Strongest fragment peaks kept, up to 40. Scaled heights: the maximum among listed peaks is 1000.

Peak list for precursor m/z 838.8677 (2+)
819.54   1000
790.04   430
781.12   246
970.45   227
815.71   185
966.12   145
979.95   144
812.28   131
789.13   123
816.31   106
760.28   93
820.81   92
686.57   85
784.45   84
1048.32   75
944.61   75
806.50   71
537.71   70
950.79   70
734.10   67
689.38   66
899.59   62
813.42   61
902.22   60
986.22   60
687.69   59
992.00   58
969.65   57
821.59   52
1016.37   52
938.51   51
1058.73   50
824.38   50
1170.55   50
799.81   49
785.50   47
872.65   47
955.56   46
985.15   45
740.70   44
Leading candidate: GFTGGSSIADSQLS[Phospho]GGR
Confidence in the match: 60%
Alternatives: GFTGGSSIADS[Phospho]QLSGGR (35%)
Same sequence; the site is what is uncertain.
Observed mass: 1675.721 Da
Peak assignments (best match): 686.57 y7-98 or y14^2, 689.38 b8-18, 760.28 b9-18, 784.45 y7, 785.50 y7 isotope, 790.04 p-98^2, 872.65 y9-98, 899.59 y8, 970.45 y9, 1170.55 y11

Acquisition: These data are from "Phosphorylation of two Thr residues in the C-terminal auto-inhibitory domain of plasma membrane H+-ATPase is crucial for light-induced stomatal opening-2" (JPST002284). The origin of the sample is Arabidopsis thaliana. Phosphoproteome analysis of Arabidopsis guard cell protoplasts from wild type and phot1-5 phot2-1 mutant, kept under red light with or without a blue light pulse. The aim is to find which H+-ATPase sites are phosphorylated in response to blue light in a phototropin-dependent way. Protein cleavage by trypsin. Note that the instrument was LTQ Orbitrap. Fragment m/z values are accurate only to about 0.5.